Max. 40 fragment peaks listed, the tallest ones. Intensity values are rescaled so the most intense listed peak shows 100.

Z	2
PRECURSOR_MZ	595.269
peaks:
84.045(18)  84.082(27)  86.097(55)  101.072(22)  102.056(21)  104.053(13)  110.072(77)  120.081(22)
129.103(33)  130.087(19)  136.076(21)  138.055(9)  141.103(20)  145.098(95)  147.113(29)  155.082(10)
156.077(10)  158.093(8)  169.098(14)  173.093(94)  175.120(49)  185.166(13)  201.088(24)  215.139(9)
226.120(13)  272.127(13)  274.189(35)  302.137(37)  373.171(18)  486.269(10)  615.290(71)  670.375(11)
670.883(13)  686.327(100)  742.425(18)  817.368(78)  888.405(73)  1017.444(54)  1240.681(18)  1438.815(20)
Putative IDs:
1. TAEAMAGGYYR (0.99)
Modified residues: none
Formula: C51H76N14O17S
Calculated monoisotopic mass: 1188.5234 Da
Intensity explained: 62%
Cleavages seen: 6 of 10
From protein: Acetyl-coenzyme A synthetase (acsA1, A0ABY3YVV4)
Neutral mass: 1188.523 Da
Order taken from the database: T1-A2, G7-Y10
Annotation: 686.327 [y6], 145.098 [a2], 173.093 [b2], 817.368 [y7], 888.405 [y8], 615.290 [y5], 1017.444 [y9], 175.120 [y1], 302.137 [b3], 201.088 [internal-AE], 136.076 [immonium Y], 102.056 [immonium E], 373.171 [b4], 84.045 [immonium E-H2O], 272.127 [internal-AEA], 104.053 [immonium M], 155.082 [b2-H2O], 158.093 [y1-NH3]

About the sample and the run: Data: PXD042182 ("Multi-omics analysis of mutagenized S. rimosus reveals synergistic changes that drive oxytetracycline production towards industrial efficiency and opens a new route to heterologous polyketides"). The sample is from Streptomyces rimosus subsp. rimosus. Digestion was done with trypsin. The instrument in this experiment was Q Exactive HF. Multiply charged fragments may be listed at their singly charged m/z, since the data were charge-deconvoluted.